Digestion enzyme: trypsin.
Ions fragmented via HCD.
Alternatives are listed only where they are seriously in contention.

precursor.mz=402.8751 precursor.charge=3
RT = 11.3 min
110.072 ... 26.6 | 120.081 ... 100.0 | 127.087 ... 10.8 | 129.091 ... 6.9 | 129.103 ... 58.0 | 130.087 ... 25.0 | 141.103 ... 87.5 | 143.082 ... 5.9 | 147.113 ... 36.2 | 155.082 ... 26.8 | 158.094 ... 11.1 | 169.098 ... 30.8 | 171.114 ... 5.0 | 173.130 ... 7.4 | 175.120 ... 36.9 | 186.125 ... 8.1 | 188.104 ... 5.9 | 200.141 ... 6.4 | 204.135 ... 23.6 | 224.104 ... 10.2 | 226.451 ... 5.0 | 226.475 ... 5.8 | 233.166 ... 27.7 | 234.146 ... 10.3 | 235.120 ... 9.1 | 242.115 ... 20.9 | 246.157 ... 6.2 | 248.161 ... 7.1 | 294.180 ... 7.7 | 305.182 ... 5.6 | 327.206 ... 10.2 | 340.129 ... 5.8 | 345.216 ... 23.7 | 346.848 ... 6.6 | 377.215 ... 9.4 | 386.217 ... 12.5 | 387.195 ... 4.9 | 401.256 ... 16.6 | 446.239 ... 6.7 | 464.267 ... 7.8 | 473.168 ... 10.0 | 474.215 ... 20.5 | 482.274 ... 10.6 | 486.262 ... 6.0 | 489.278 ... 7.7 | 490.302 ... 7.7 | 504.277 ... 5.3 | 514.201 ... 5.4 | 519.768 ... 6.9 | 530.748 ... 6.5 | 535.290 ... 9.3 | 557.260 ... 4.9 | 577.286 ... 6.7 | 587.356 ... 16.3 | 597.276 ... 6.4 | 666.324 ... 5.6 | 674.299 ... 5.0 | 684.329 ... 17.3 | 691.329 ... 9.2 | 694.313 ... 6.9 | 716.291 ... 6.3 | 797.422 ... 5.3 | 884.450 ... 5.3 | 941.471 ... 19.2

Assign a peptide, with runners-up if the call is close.
PAPGSISDHPTK
Certainty: firm
Other candidates: none

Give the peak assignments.
141.103 = a2, 129.103 = y1-H2O, 147.113 = y1, 169.098 = b2, 110.072 = imm(H), 130.087 = y1-NH3, 345.216 = y3, 242.115 = internal-PGS, 941.471 = y9, 684.329 = y6, 482.274 = y4, 327.206 = y3-H2O, 224.104 = internal-PGS-H2O, 464.267 = y4-H2O, 248.161 = y2, 519.768 = y10^2+, 346.848 = y10^3+, 340.129 = internal-SDH, 666.324 = y6-H2O, 884.450 = y8, 797.422 = y7, 557.260 = internal-PGSISD